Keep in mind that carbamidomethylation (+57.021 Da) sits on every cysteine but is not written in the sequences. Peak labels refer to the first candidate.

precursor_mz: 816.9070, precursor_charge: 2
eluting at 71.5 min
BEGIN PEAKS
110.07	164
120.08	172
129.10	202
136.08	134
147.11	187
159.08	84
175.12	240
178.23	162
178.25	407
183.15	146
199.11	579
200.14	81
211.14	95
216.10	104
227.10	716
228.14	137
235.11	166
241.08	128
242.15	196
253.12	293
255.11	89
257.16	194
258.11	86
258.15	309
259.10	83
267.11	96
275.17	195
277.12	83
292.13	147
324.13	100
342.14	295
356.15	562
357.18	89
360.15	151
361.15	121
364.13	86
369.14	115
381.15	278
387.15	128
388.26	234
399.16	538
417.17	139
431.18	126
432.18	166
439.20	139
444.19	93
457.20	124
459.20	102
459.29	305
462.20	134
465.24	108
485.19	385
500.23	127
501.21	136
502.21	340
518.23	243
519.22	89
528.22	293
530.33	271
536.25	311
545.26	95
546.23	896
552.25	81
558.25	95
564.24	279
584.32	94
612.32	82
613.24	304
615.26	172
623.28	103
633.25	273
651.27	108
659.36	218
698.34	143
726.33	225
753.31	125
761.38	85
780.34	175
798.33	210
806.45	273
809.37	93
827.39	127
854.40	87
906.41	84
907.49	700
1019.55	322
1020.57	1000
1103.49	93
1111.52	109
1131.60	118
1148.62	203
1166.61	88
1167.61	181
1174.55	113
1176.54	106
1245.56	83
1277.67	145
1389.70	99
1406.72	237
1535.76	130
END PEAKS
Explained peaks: 1020.57 = y9, 227.10 = b2, 907.49 = y8, 199.11 = a2, 356.15 = b3, 485.19 = b4, 258.15 = y2-NH3, 459.29 = y4, 613.24 = b5, 806.45 = y7, 530.33 = y5, 1406.72 = y12, 388.26 = y3, 726.33 = b6, 659.36 = y6, 1148.62 = y10, 129.10 = y1-H2O, 242.15 = int. QL, 275.17 = y2, 257.16 = y2-H2O, 147.11 = y1, 120.08 = imm(F), 1277.67 = y11, 698.34 = a6, 1535.76 = y13, 387.15 = int. EEQ, 241.08 = int. EE-H2O, 827.39 = b7, 1131.60 = y10-NH3, 369.14 = int. EEQ-H2O, 1174.55 = b10, 1389.70 = y12-NH3, 809.37 = b7-H2O, 1103.49 = b9, 277.12 = int. FE, 1245.56 = b11, 259.10 = int. EE
Top candidate: PEEEQLTFEAALQK
Assignment confidence: very strong
Modifications: none | Mass error: -2.9 ppm | Bonds covered: 13 of 13 | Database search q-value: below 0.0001 | Protein's organism: Moorella thermoacetica | Stretches of unproven order: none

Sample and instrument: This one is from Moorella thermoacetica ATCC 39073. The sample was digested using trypsin. Instrument: Orbitrap Fusion Lumos (fragmentation by HCD).